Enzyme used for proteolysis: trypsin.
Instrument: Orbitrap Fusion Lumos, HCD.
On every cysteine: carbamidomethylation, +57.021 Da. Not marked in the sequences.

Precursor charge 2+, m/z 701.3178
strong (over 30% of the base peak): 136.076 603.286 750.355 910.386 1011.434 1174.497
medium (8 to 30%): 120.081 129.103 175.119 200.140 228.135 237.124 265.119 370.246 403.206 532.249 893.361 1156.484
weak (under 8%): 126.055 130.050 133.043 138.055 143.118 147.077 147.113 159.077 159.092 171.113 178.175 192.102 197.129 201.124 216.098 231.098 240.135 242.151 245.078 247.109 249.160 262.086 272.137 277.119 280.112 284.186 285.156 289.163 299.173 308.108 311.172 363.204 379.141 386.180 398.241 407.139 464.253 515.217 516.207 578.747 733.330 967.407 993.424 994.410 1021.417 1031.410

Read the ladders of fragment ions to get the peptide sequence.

In neutral form, the 2+ precursor at m/z 701.3178 has a mass of 1400.621 Da.

From a start of water plus a proton (19.018), the y ions read from the C-terminal end:
y1 175.119: +156.101 = R
y2 289.163: +114.044 = N
y3 403.206: +114.043 = N
y4 532.249: +129.043 = E
y5 603.286: +71.037 = A
y6 750.355: +147.069 = F
y7 910.386: +160.031 = C(+57.02)
y8 1011.434: +101.048 = T
y9 1174.497: +163.063 = Y
Subtracting the last y ion from MH+: 227.13 = maybe A + R, or L/I + N, or Q + V; order not shown

From these steps alone: {227.13}YTCFAENNR.

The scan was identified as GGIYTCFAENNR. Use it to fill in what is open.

The gap of 227.13 is GGI, calculated 227.127.
The peptide's calculated mass is 1400.614 Da.

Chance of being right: 99%
Assignments: y1 +R at 175.119; y2 +N at 289.163; y3 +N at 403.206; y4 +E at 532.249; y5 +A at 603.286; y6 +F at 750.355; y7 +C at 910.386; y8 +T at 1011.434; y9 +Y at 1174.497; b3 +GGI at 228.135; y2-NH3 at 272.137; y3-NH3 at 386.180; y4-NH3 at 515.217; y6-NH3 at 733.330; y7-NH3 at 893.361; y8-H2O at 993.424; y8-NH3 at 994.410; y9-H2O at 1156.484; y9-H2O(2+) at 578.747; a3 at 200.140; int GI-CO at 143.118; int GI at 171.113; int YT-CO at 237.124; int YT-H2O at 247.109; int TC at 262.086; int YT at 265.119; int CF-CO at 280.112; int CF at 308.108; F immonium at 120.081; C(cam) immonium at 133.043; Y immonium at 136.076